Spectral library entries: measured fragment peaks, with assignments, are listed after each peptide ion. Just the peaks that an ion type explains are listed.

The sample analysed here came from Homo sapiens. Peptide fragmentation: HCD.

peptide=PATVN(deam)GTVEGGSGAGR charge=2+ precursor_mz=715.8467
Peak: 102.0554 / 51 = E immonium
Peak: 141.1020 / 448 = a2
Peak: 169.0970 / 705 = b2
Peak: 173.0920 / 69 = AT internal
Peak: 173.1284 / 262 = TV-CO internal
Peak: 175.1186 / 87 = y1
Peak: 201.1234 / 90 = TV internal
Peak: 232.1404 / 53 = y2
Peak: 252.1338 / 436 = b3-H2O
Peak: 270.1444 / 682 = b3
Peak: 341.2183 / 135 = a4
Peak: 351.2025 / 222 = b4-H2O
Peak: 369.2126 / 112 = b4
Peak: 484.2425 / 116 = b5
Peak: 504.2505 / 58 = y6
Peak: 561.2729 / 290 = y7
Peak: 690.3154 / 244 = y8
Peak: 706.8424 / 78 = prec-H2O++
Peak: 707.3351 / 49 = prec-NH3++
Peak: 789.3858 / 159 = y9
Peak: 890.4293 / 138 = y10
Peak: 947.4523 / 577 = y11
Peak: 1044.4755 / 94 = y12-H2O
Peak: 1062.4802 / 999 = y12
Peak: 1161.5510 / 219 = y13
Peak: 1333.6218 / 58 = y15
Conf.: almost certain, 99%